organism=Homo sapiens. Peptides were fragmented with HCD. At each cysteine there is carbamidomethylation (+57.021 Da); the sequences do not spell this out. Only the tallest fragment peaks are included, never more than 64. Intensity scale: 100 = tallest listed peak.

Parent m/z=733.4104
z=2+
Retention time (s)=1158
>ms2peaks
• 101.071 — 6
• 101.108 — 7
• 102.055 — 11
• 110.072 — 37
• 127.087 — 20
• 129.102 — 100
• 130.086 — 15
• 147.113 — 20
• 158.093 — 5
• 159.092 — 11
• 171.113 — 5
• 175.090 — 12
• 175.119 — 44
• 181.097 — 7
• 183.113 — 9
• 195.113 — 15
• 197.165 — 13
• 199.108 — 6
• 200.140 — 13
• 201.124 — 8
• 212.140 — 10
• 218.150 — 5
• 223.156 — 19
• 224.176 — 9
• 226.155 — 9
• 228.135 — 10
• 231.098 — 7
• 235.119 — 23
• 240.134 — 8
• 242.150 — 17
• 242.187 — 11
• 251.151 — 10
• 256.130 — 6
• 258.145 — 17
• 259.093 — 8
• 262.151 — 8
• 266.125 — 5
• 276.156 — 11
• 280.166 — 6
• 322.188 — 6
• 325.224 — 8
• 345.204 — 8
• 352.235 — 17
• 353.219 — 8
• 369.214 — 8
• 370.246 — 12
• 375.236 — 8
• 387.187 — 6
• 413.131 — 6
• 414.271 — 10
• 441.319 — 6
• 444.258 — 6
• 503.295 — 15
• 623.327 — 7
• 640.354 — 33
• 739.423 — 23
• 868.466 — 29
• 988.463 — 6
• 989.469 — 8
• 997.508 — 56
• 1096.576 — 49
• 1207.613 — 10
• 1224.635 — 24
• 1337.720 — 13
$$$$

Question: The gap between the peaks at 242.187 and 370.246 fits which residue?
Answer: The residue mass of glutamine (Q) is 128.059, which matches the gap of 128.059.

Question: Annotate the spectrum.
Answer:
175.119  y1
262.151  y2
375.236  y3
503.295  y4
640.354  y5
739.423  y6
868.466  y7
997.508  y8
1096.576  y9
1224.635  y10
1337.720  y11
242.187  b2
370.246  b3
158.093  y1-17
623.327  y5-17
1207.613  y10-17
224.176  b2-18
352.235  b3-18
353.219  b3-17
101.108  a1
183.113  int LS-18
200.140  int QV-28
201.124  int LS
228.135  int QV
231.098  int EE-28
242.150  int LQ
259.093  int EE
266.125  int HQ
101.071  immonium Q
102.055  immonium E
110.072  immonium H

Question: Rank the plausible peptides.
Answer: KLQVEEVHQLSR
Confidence: 0.99
Close rivals: none found